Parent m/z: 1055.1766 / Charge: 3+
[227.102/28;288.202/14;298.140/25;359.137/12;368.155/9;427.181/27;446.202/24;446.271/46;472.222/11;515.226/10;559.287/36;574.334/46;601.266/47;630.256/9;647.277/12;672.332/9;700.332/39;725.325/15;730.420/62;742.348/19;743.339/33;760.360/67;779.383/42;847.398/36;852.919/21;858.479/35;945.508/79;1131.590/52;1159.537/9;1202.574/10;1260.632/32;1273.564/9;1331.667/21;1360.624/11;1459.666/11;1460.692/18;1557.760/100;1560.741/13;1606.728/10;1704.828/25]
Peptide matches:
* SNPSFNIPTGCLEVFPEAEWSQGVQGTLR (0.99)
Modifications: none
Chemical formula: C140H211N37O45S
Theoretical neutral mass: 3162.5080 Da
Mass error: -0.0 ppm
Cleavages seen: 14 of 28
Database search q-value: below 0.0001
Protein match: Schlafen family member 11 (SLFN11, Q7Z7L1)
Residues: 750-778
Species: Homo sapiens
Measured neutral mass: 3162.508 Da
Order not shown by the fragments: S1-N6, P8-E13, P16-E17, G23-V24, G26-T27, L28-R29
Fragment assignments:
* 227.10 = int(PE)
* 288.20 = y2
* 298.14 = int(PEA)
* 359.14 = int(PTGC)
* 368.16 = b4-H2O
* 427.18 = int(PEAE)
* 446.20 = int(NPSF)
* 446.27 = y4
* 472.22 = int(PTGCL)
* 515.23 = b5-H2O
* 559.29 = int(PSFNI)
* 574.33 = y5
* 601.27 = int(PTGCLE)
* 630.26 = b6-NH3
* 647.28 = b6
* 730.42 = y7
* 742.35 = b7-H2O
* 743.34 = b7-NH3
* 760.36 = b7
* 779.38 = y14++
* 852.92 = y15++
* 858.48 = y8
* 945.51 = y9
* 1131.59 = y10
* 1202.57 = y22++
* 1260.63 = y11
* 1331.67 = y12
* 1360.62 = b13
* 1557.76 = y14
* 1704.83 = y15

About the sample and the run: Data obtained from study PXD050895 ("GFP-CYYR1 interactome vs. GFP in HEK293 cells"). Species: Homo sapiens. Conditions of this sample: strain: HEK293; material: cell lysate; extract: GFP-Trap affinity pull-down. Digestion enzyme: trypsin. How were the spectra acquired? On Q Exactive HF-X, using HCD.